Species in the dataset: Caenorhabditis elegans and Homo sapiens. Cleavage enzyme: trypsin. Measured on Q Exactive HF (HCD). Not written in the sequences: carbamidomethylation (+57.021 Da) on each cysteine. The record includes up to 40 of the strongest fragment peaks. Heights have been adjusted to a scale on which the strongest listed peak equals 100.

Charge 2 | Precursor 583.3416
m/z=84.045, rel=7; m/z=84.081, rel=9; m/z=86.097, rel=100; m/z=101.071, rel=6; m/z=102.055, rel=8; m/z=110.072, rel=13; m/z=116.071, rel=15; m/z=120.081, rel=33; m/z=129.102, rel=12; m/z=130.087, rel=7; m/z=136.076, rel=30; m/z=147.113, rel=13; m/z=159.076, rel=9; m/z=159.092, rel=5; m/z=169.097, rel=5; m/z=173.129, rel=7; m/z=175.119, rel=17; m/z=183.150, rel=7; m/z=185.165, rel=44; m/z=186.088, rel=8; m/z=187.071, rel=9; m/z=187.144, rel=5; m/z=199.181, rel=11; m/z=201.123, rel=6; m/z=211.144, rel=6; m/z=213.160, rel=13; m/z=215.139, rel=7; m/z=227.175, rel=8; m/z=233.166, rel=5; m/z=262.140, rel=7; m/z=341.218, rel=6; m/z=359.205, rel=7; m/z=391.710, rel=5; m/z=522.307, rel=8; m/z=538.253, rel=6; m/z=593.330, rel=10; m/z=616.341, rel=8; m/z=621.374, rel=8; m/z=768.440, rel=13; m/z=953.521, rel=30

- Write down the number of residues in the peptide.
  Its length is 10 residues.

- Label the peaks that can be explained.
  - 175.119: y1
- 522.307: y4
- 621.374: y5
- 768.440: y6
- 953.521: y8
- 213.160: b2
- 185.165: a2
- 173.129: int(VT-28)
- 186.088: int(GQ)
- 201.123: int(VT)
- 84.045: Q-17 immonium
- 86.097: L/I immonium
- 101.071: Q immonium
- 120.081: F immonium

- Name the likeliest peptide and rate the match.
  LVGQFVTFVR - firm, 99%

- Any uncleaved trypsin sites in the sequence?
  Zero.